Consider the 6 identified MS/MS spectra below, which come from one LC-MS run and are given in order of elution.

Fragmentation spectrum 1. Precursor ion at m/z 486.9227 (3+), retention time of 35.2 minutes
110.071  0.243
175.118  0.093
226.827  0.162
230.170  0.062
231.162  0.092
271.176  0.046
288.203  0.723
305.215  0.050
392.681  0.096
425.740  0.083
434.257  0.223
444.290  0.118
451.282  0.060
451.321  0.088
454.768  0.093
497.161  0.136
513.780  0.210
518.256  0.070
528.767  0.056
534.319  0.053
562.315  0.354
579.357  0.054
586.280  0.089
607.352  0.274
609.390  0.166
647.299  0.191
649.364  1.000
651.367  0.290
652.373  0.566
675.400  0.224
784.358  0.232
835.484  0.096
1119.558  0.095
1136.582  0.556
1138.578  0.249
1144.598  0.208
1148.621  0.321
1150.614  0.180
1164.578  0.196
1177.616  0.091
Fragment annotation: 175.118 y1 +R, 288.203 y2 +I, 518.256 y4 +DD, 647.299 y5 +E, 784.358 y6 +H, 392.681 y6^2, 434.257 b1 +[+304.2071]-E, 562.315 b2 +Q, 675.400 b3 +I, 528.767 b6^2 +HED, 586.280 b7^2 +D, 271.176 y2-NH3, 534.319 a2, 497.161 internal-HEDD, 110.071 Imm-H, 305.215 cleaved tag
Proposed peptide: [+304.2071]-EQIHEDDIR
Probability: 99%
Mods: a TMTpro tag on the N-terminus
Bonds covered: 8 of 8
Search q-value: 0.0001
Protein: Outer membrane protein beta-barrel domain-containing protein (Bd0101, Q6MRH9)

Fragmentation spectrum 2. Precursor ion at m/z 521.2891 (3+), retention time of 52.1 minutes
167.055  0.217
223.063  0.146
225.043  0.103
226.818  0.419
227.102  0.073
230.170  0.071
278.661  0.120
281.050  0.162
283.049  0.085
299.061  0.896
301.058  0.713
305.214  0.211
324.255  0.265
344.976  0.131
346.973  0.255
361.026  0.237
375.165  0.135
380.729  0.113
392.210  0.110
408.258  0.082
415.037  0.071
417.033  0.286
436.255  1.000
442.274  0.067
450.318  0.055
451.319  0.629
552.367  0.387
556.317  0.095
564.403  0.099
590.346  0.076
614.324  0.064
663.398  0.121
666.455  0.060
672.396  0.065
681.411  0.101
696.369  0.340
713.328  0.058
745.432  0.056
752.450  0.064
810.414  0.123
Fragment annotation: 451.319 y1 +K[+304.2071], 552.367 y2 +T, 681.411 y3 +E, 752.450 y4 +A, 436.255 b1 +[+304.2071]-M, 696.369 b3 +PY, 810.414 b4 +N, 663.398 y3-H2O, 408.258 a1, 375.165 internal-PYN, 305.214 cleaved tag
Proposed peptide: [+304.2071]-MPYNAETK[+304.2071]
Probability: 99%
Mods: a TMTpro tag on the N-terminus and a TMTpro tag on K8
Bonds covered: 6 of 7
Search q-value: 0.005
Protein: Uncharacterized protein (Bd3248, Q6MIB7)

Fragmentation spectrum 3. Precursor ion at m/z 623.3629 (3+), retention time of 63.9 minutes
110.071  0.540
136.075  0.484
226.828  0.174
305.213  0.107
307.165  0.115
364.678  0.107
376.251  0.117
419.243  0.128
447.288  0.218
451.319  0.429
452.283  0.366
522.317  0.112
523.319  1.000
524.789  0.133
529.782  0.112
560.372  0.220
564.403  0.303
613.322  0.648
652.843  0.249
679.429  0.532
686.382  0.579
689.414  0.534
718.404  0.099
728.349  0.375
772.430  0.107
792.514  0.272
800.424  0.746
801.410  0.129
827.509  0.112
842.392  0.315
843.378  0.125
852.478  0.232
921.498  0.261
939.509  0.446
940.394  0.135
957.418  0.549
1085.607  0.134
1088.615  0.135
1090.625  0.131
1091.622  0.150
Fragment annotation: 451.319 y1 +K[+304.2071], 564.403 y2 +I, 679.429 y3 +D, 792.514 y4 +I, 376.251 b1 +[+304.2071]-A, 447.288 b2 +A, 560.372 b3 +I, 689.414 b4 +E, 852.478 b5 +Y, 939.509 b6 +S, 652.843 b9^2 +HID, 921.498 b6-H2O, 529.782 b7-H2O^2, 110.071 Imm-H, 136.075 Imm-Y, 305.213 cleaved tag
Proposed peptide: [+304.2071]-AAIEYSHIDIK[+304.2071]
Probability: 99%
Mods: a TMTpro tag on the N-terminus and a TMTpro tag on K11
Bonds covered: 10 of 10
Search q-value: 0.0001
Protein: Outer membrane protein beta-barrel domain-containing protein (Bd2985, Q6MJ08)

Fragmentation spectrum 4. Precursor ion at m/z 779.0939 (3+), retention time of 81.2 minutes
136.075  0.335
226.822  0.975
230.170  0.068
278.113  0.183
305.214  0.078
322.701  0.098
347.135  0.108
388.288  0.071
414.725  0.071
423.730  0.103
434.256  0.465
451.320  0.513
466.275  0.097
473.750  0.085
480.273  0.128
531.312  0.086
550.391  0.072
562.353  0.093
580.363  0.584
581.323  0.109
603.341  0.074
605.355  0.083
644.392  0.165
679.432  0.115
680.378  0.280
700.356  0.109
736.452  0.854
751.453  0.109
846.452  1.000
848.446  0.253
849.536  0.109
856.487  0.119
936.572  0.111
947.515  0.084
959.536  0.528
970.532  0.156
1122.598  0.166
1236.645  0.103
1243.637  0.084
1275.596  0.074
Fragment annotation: 451.320 y1 +K[+304.2071], 580.363 y2 +E, 679.432 y3 +V, 736.452 y4 +G, 849.536 y5 +I, 936.572 y6 +S, 434.256 b1 +[+304.2071]-E, 531.312 b2 +P, 644.392 b3 +I, 846.452 b5 +SD, 959.536 b6 +I, 1122.598 b7 +Y, 1236.645 b8 +N, 562.353 y2-H2O, 278.113 internal-YN, 136.075 Imm-Y, 305.214 cleaved tag
Proposed peptide: [+304.2071]-EPISDIYNYSIGVEK[+304.2071]
Probability: 99%
Mods: a TMTpro tag on the N-terminus and a TMTpro tag on K15
Bonds covered: 13 of 14
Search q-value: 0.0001
Protein: Putative Flp pilus-assembly TadG-like N-terminal domain-containing protein (Bd0148, Q6MRD9)

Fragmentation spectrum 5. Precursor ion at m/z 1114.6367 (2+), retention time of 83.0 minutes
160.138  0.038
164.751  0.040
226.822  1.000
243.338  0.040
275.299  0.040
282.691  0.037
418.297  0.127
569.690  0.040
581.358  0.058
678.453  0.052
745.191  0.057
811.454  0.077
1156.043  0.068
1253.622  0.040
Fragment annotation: 678.453 y3 +LNK[+304.2071], 418.297 b1 +[+304.2071]-L, 581.358 b2 +Y, 811.454 b4 +TE, 1253.622 b8
Proposed peptide: [+304.2071]-LYTEPTDEIALLNK[+304.2071]
Probability: 90%
Mods: a TMTpro tag on the N-terminus and a TMTpro tag on K14
Bonds covered: 5 of 13
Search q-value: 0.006
Protein: Uncharacterized protein (Bd3832, Q6MGT9)

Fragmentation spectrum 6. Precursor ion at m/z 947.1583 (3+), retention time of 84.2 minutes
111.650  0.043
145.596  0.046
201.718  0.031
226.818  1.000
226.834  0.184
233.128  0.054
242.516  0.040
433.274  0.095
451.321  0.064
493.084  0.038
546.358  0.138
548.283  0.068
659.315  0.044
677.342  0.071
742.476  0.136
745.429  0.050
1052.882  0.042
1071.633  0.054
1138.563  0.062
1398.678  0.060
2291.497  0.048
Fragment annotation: 548.283 y4, 1138.563 y9, 1398.678 y11 +PY, 433.274 b1 +[+304.2071]-Q, 546.358 b2 +I, 742.476 b4 +PV, 1071.633 b7 +LSE, 659.315 y5-NH3
Proposed peptide: [+304.2071]-QIPVLSEQQNPYAYLDQPEFR
Probability: 90%
Mods: a TMTpro tag on the N-terminus
Bonds covered: 7 of 20
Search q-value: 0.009
Protein: Cation transport ATPase, E1-E2 family (Bd2609, Q6MK07)

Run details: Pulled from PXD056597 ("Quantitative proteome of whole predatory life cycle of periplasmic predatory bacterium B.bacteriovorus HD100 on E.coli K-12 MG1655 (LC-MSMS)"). The material is from Bdellovibrio bacteriovorus HD100. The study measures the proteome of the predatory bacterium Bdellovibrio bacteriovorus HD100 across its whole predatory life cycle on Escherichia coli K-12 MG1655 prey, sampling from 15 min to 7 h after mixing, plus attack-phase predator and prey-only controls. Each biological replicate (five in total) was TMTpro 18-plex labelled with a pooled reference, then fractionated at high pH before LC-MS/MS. Sample details: strain: HD100 and K-12 MG1655; material: cell pellet; genotype: wild type; medium: Ca/HEPES buffer. Enzymatic digestion was performed using trypsin. Analysis was carried out on Orbitrap Fusion Lumos.